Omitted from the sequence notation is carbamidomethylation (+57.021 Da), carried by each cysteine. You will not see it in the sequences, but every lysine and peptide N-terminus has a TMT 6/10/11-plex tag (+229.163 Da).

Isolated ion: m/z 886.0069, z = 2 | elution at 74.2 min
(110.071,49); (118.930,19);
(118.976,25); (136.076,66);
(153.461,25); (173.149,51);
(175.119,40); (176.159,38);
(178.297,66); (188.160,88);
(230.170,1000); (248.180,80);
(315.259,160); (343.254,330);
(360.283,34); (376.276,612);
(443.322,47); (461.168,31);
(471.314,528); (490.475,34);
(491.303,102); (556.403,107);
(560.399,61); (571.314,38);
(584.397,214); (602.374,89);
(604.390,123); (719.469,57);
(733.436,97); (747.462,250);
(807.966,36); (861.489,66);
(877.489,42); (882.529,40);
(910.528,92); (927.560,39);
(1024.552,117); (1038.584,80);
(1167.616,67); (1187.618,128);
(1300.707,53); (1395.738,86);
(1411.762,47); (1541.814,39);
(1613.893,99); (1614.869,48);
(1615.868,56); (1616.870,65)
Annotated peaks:
376.276 → y1
491.303 → y2
604.390 → y3
733.436 → y4
861.489 → y5
1024.552 → y6
1187.618 → y7
1300.707 → y8
343.254 → b1
471.314 → b2
584.397 → b3
747.462 → b4
910.528 → b5
1038.584 → b6
1167.616 → b7
1395.738 → b9
315.259 → a1
443.322 → a2
556.403 → a3
719.469 → a4
882.529 → a5
877.489 → precursor-NH3++
136.076 → Y immonium
230.170 → whole tag
Matches: {"LQIYYQELDK": "very strong, 99%"}
Modifications: only the fixed ones
Chemical formula: C77[13C]8H133N15[15N]2O23
Calculated monoisotopic mass: 1769.9969 Da
Precursor mass error: +1.3 ppm
Precursor neutral mass: 1769.999 Da
Residues the ladder does not order: none

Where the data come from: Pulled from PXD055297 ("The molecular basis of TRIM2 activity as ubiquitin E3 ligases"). Organisms in this study: Homo sapiens and Mus musculus. Sample conditions: method: TMT isobaric labelling, high pH reversed-phase fractionation, nanoLC-MS/MS DDA; fraction: fraction 3. The protease here was trypsin. Fragmentation by HCD.